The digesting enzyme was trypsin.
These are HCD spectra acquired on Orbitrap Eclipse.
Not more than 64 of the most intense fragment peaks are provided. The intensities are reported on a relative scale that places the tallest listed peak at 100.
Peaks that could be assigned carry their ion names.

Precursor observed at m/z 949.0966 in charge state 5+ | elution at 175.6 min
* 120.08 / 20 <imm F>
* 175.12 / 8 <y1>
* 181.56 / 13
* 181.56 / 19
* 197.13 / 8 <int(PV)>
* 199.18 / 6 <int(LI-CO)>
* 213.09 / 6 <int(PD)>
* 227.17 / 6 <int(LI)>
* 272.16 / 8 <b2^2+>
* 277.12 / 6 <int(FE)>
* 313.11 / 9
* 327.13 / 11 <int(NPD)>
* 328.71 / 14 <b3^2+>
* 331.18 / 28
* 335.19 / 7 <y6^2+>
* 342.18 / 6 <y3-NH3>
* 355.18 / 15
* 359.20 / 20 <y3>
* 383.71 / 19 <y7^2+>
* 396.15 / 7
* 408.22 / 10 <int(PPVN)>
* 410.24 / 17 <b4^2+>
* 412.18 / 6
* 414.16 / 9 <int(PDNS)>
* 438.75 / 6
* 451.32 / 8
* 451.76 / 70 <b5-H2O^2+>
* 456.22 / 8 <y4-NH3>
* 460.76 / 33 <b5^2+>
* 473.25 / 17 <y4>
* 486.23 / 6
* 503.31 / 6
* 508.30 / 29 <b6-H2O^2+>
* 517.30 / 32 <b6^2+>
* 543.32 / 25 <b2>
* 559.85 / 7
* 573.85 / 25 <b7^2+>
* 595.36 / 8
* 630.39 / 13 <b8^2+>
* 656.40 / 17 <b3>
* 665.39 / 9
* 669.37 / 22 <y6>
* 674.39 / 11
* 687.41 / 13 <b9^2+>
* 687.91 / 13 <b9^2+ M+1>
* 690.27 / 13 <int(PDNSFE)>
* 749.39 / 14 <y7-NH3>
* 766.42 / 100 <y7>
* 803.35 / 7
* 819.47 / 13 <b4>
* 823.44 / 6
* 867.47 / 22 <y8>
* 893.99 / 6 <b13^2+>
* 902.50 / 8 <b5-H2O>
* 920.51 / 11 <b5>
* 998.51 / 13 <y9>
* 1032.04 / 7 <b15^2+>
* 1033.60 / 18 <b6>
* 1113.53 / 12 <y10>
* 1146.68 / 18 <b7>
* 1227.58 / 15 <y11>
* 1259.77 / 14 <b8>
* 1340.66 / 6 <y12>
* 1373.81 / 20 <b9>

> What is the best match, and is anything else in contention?
[+304.2071]-THLYTLILNPDNSFEILVDQSVVNSGNLLNDMTPPVNPSR
How sure: 0.99

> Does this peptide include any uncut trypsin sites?
None.